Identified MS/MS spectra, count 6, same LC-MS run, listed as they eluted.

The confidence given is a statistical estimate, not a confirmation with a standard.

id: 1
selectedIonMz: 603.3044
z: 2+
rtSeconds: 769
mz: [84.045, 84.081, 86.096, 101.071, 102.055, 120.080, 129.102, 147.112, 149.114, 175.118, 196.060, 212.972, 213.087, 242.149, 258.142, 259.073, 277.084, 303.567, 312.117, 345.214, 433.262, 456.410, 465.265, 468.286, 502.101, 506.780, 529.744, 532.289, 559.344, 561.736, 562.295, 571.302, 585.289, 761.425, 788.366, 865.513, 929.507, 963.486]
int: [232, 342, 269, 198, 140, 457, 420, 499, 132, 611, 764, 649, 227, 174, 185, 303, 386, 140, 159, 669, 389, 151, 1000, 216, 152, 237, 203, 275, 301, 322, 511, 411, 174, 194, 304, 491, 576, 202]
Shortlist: {"EM[Oxidation]PATKPLM[Oxidation]R": 0.90}
PTMs: oxidation on M2 and oxidation on M9
Monoisotopic mass: 1204.5944 Da
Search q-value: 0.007
Peak labels:
* 465.265 = y8++
* 175.118 = y1
* 571.302 = p-CH4SO++
* 433.262 = y8-CH4SO++
* 277.084 = b2
* 84.081 = Imm-K-NH3
* 259.073 = b2-H2O
* 532.289 = y4
* 86.096 = Imm-L/I
* 84.045 = Imm-E-H2O
* 213.087 = b2-CH4SO
* 761.425 = y6
* 102.055 = a1

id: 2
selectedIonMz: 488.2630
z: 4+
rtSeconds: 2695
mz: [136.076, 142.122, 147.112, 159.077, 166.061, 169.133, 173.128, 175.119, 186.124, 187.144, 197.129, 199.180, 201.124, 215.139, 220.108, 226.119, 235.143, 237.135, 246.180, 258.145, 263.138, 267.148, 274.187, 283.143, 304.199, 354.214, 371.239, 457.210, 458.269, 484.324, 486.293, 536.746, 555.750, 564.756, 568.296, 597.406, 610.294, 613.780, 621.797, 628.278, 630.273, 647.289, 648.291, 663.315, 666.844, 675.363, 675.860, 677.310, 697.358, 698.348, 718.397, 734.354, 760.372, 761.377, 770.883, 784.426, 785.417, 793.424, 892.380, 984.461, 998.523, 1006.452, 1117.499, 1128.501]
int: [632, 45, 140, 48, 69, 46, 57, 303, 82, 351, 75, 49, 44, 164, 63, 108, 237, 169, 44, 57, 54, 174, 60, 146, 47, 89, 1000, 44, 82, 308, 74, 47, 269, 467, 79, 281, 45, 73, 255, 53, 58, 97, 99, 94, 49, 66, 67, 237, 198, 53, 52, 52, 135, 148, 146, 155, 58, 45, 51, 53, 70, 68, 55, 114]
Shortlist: {"VHDERFEASGPQLLPVR": 0.90}
PTMs: none
Monoisotopic mass: 1949.0119 Da
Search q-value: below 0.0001
Peak labels:
* 371.239 = y3
* 564.756 = b10++
* 484.324 = y4
* 175.119 = y1
* 597.406 = y5
* 555.750 = b10-H2O++
* 677.310 = b12++
* 237.135 = b2
* 1128.501 = b10
* 226.119 = PQ internal
* 354.214 = y3-NH3
* 186.124 = y3++
* 197.129 = PV internal
* 274.187 = y2
* 984.461 = b8
* 159.077 = AS internal
* 169.133 = PV-CO internal
* 457.210 = b7++

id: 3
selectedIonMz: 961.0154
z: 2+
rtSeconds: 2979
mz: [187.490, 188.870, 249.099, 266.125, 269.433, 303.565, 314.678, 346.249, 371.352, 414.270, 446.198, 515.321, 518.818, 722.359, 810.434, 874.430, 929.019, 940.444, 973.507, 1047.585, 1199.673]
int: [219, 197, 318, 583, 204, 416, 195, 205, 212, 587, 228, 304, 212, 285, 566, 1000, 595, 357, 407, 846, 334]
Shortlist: {"HQQQSILLVPM[Oxidation]DTPGIK": 0.90}
PTMs: oxidation on M11
Monoisotopic mass: 1920.0139 Da
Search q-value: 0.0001
Peak labels:
* 874.430 = y8
* 1047.585 = b9
* 929.019 = p-CH4SO++
* 414.270 = y4
* 266.125 = b2
* 810.434 = y8-CH4SO
* 973.507 = y9
* 1199.673 = y11
* 249.099 = b2-NH3
* 515.321 = y5
* 722.359 = b6

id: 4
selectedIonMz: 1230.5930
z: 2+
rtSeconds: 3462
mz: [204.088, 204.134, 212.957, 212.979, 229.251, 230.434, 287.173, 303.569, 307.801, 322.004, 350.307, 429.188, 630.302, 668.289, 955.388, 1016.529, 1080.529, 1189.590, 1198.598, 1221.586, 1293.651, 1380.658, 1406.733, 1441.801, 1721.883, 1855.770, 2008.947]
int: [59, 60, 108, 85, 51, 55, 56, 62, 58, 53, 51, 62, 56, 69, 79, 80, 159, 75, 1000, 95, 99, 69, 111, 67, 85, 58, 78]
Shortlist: {"WNQFYSEVLGRPTTLSETM[Oxidation]GK": 0.90}
PTMs: oxidation on M19
Monoisotopic mass: 2459.1791 Da
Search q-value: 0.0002
Peak labels:
* 1198.598 = p-CH4SO++
* 1080.529 = y10
* 1406.733 = y13
* 1293.651 = y12
* 1221.586 = p-H2O++
* 1721.883 = y16
* 1016.529 = y10-CH4SO
* 955.388 = b7
* 2008.947 = b17
* 668.289 = y6
* 1380.658 = b11
* 1441.801 = y14-CH4SO
* 429.188 = b3
* 204.134 = y2
* 287.173 = y3-CH4SO

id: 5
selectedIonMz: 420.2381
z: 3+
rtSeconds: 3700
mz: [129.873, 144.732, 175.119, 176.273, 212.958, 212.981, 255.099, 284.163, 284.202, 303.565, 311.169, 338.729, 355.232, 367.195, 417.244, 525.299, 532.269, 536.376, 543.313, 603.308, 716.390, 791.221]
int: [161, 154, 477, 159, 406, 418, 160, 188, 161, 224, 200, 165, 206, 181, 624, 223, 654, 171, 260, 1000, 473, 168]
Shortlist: {"IGASTLLADIER": 0.90}
PTMs: none
Monoisotopic mass: 1257.6929 Da
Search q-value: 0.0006
Peak labels:
* 603.308 = y5
* 532.269 = y4
* 417.244 = y3
* 175.119 = y1
* 716.390 = y6
* 543.313 = b6
* 525.299 = b6-H2O
* 311.169 = b4-H2O

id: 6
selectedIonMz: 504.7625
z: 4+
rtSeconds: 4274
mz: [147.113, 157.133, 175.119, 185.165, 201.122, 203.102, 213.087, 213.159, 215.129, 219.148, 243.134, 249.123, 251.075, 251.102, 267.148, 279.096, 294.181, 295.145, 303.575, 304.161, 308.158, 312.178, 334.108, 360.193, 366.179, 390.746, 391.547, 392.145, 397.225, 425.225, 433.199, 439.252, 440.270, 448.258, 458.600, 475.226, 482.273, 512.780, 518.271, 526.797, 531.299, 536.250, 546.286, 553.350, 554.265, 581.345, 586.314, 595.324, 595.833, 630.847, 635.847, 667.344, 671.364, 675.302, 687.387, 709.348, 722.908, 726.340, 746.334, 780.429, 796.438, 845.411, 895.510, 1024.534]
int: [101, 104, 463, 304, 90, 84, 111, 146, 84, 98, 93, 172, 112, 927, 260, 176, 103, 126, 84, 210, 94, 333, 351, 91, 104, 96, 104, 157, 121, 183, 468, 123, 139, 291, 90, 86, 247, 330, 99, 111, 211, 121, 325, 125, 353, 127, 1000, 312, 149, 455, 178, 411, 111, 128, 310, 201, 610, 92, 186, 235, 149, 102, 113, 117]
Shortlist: {"ADM[Oxidation]VIEAVFEDLNLKHR": 0.99}
PTMs: oxidation on M3
Monoisotopic mass: 2015.0146 Da
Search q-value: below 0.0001
Peak labels:
* 586.314 = y9++
* 175.119 = y1
* 334.108 = b3
* 312.178 = y2
* 512.780 = y8++
* 448.258 = y7++
* 746.334 = b7
* 635.847 = y10++
* 392.145 = FED internal
* 440.270 = y3
* 675.302 = b6
* 553.350 = y4
* 439.252 = y7-H2O++
* 895.510 = y7
* 671.364 = y11++
* 845.411 = b8
* 390.746 = y6++
* 360.193 = M[Oxidation]VI internal

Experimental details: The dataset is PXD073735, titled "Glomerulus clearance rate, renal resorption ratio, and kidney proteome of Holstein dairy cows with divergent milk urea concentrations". Species sampled: Bos taurus. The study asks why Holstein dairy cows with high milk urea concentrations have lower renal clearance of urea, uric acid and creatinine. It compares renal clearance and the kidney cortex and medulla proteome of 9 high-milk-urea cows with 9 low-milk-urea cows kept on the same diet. Conditions of this sample: strain: German Holstein; material: kidney cortex and medulla; medium: total mixed ration, 15% crude protein. The digesting enzyme was trypsin. Spectra from Q Exactive HF.